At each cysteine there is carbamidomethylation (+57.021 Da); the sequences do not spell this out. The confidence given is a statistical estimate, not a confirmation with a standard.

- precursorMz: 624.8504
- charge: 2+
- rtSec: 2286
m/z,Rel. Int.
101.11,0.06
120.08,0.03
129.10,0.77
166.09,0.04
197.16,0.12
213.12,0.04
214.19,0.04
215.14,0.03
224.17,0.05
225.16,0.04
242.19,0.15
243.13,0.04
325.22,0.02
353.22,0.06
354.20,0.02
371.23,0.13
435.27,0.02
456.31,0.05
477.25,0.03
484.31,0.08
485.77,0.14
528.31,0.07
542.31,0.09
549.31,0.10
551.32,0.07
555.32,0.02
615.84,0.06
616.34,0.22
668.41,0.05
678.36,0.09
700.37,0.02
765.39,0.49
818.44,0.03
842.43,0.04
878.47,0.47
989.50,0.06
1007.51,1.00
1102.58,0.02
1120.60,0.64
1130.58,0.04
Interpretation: KLELSENRIF (prob. 0.99)
Precursor error: -0.9 ppm | Matched intensity: 77% | Backbone bonds with an ion: 9 of 9 | From protein: Acidic leucine-rich nuclear phosphoprotein 32 family member B (ANP32B, Q92688) | Residues: 68-77 | Observed mass: 1247.686 Da
Marked peaks: y8 (1007.51); y9 (1120.60); y6 (765.39); y7 (878.47); prec-NH3²⁺ (616.34); b2 (242.19); b8²⁺ (485.77); b3 (371.23); y4 (549.31); b9²⁺ (542.31); y5 (678.36); b4 (484.31); prec-H2O²⁺ (615.84); a1 (101.11); b3-H2O (353.22); y8-H2O (989.50); b2-H2O (224.17); a4 (456.31); y1 (166.09); int(LE) (243.13); b2-NH3 (225.16); a2 (214.19); b8-NH3²⁺ (477.25); int(LE-CO) (215.14); immonium F (120.08); b3-NH3 (354.20); y9-H2O (1102.58); y3 (435.27)

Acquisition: The sample comes from Homo sapiens. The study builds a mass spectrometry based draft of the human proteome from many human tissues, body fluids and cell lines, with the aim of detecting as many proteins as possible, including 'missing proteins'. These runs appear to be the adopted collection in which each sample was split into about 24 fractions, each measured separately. Fragmentation method: HCD.